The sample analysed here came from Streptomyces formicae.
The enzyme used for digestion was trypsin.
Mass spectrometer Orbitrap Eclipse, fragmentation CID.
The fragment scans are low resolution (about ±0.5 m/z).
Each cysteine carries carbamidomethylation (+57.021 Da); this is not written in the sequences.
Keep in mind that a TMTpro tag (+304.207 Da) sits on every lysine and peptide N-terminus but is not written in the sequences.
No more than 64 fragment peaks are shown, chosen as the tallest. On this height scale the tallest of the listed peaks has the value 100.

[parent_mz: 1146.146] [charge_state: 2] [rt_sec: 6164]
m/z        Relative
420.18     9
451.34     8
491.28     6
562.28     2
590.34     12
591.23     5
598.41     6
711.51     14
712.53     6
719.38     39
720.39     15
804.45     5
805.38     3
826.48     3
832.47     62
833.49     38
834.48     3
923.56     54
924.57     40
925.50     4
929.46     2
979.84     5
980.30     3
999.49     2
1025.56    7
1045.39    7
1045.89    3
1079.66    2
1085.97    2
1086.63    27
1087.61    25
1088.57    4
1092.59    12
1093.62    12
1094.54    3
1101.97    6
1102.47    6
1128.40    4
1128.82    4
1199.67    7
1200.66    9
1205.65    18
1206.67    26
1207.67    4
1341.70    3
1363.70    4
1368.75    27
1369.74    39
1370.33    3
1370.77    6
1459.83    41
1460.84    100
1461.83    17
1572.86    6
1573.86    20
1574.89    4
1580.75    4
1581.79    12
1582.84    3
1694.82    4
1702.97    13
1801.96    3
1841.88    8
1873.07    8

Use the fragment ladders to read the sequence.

The precursor appears at m/z 1146.146 with charge 2+; its neutral mass is 2290.277 Da.

For the y series, read from the C-terminus and start from water plus a proton (19.018):
y1 451.34: +432.32 = K(+304.21)
y2 598.41: +147.07 = F
y3 711.51: +113.10 = L/I
y4 826.48: +114.97 = D
y5 923.56: +97.08 = P
y6 1086.63: +163.07 = Y
y7 1199.67: +113.04 = L/I
y9 1459.83: +260.16 = tentatively E + M, or F + L/I, or L/I + M(+15.99), or P + Y, order unknown
y10 1572.86: +113.03 = L/I
Subtracting the last y ion from MH+: 718.42 = residues left unassigned

Start at 1.007 (a proton) and follow the b series from the N-terminus:
b1 420.18: +419.17 = D with the terminal +304.21
b2 491.28: +71.10 = A
b3 590.34: +99.06 = V
b4 719.38: +129.04 = E
b5 832.47: +113.09 = L/I
b6 929.46: +96.99 = P
b7 1092.59: +163.13 = Y
b8 1205.65: +113.06 = L/I
b9 1368.75: +163.10 = Y
b11 1580.75: +212.00 = tentatively D + P, or L/I + V, order unknown
Final b -> MH+ less water: 692.52 = residues left unassigned

The sequence assigned to this spectrum is DAVELPYLYPDLFK, and its computed mass is 2290.275 Da. The steps do not tell L from I, so the letters chosen there are not shown by the ladders.

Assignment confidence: very strong, 99%
Fragment ions: 832.47 = b5 | 923.56 = y5 | 1459.83 = y9 | 924.57 = y5 isotope | 719.38 = b4 | 833.49 = b5 isotope | 1368.75 = b9 | 1086.63 = y6 | 1205.65 = b8 | 720.39 = b4 isotope | 711.51 = y3 | 1092.59 = b7 | 590.34 = b3 | 420.18 = b1 | 451.34 = y1 | 1199.67 = y7 | 712.53 = y3 isotope | 1572.86 = y10 | 598.41 = y2 | 491.28 = b2 | 591.23 = b3 isotope | 804.45 = a5 | 1580.75 = b11 | 826.48 = y4 | 562.28 = a3 | 929.46 = b6